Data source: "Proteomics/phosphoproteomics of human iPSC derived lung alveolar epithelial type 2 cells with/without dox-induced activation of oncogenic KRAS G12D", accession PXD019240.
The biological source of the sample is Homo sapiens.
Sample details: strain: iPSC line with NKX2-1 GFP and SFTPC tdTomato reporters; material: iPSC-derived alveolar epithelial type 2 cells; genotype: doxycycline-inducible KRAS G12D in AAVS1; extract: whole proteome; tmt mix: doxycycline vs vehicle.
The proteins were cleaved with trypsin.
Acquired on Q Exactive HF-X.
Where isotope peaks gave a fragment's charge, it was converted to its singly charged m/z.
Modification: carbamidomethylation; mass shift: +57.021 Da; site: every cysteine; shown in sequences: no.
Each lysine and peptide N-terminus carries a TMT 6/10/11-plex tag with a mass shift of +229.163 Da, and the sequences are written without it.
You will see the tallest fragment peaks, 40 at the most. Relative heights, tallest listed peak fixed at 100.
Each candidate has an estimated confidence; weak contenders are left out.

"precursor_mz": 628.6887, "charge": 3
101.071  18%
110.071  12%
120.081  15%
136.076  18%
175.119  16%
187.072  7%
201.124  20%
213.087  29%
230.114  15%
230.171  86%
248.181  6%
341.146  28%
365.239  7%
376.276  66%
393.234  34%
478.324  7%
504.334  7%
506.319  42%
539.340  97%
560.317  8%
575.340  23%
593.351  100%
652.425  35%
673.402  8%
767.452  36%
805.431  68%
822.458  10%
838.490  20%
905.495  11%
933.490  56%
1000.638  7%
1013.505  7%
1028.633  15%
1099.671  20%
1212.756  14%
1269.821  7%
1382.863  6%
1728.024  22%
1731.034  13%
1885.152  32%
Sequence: YISPDQLADLYK (99%)
Theoretical neutral mass: 1883.0446 Da
Mass error: -0.2 ppm
Explained intensity: 77%
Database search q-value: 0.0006
Organism: Homo sapiens
Fragment ions: 593.351 b(3), 539.340 y(2), 230.171 tag ion, 805.431 b(5), 376.276 y(1), 933.490 b(6), 506.319 b(2), 767.452 y(4), 652.425 y(3), 393.234 b(1), 213.087 int(PD), 341.146 int(PDQ), 575.340 b(3)-H2O, 838.490 y(5), 201.124 int(IS), 101.071 imm Q, 136.076 imm Y, 905.495 a(6), 478.324 a(2), 365.239 a(1), 187.072 int(AD)